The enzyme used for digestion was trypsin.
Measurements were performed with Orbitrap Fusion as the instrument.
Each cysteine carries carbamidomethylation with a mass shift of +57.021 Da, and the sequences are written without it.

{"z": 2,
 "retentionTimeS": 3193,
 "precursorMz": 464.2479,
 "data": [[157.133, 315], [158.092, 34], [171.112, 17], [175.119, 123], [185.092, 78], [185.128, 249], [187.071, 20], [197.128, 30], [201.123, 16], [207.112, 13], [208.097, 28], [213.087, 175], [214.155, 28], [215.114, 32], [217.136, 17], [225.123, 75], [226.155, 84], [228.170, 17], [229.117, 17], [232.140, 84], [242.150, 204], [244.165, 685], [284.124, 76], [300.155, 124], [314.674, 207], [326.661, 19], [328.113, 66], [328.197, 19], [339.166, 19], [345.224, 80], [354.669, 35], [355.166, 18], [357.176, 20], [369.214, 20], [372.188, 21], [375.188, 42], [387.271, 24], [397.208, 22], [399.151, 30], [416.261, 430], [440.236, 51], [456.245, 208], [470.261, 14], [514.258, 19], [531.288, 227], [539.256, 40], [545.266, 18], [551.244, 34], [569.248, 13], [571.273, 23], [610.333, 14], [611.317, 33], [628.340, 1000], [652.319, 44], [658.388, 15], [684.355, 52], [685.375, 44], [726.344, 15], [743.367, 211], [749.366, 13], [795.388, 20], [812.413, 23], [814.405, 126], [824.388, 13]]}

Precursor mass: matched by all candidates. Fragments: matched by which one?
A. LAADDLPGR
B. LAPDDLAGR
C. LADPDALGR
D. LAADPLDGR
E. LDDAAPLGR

Chosen: C (LADPDALGR). Matches (b and y ions) = 6 for A, 9 for B, 13 for C, 6 for D and 5 for E.

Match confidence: confident
Assignments: 157.133: a2+, 158.092: y1-NH3+, 171.112: int(LG), 175.119: y1+, 185.092: int(DP-CO), 185.128: b2+, 187.071: int(AD), 213.087: int(DP), 215.114: y2-NH3+, 232.140: y2+, 284.124: int(ADP), 300.155: b3+, 314.674: y6++, 328.113: int(DPD), 328.197: y3-NH3+, 345.224: y3+, 357.176: int(DALG), 369.214: a4+, 372.188: y7++, 397.208: b4+, 399.151: int(ADPD), 416.261: y4+, 514.258: y5-NH3+, 531.288: y5+, 610.333: y6-H2O+, 611.317: y6-NH3+, 628.340: y6+, 726.344: y7-NH3+, 743.367: y7+, 814.405: y8+
Likely co-fragmented peptide: IQIDPDPK (2+), giving 242.150: b2+, 244.165: y2+, 456.245: y4+, 470.261: b4+, 571.273: y5+, 684.355: y6+, 812.413: y7+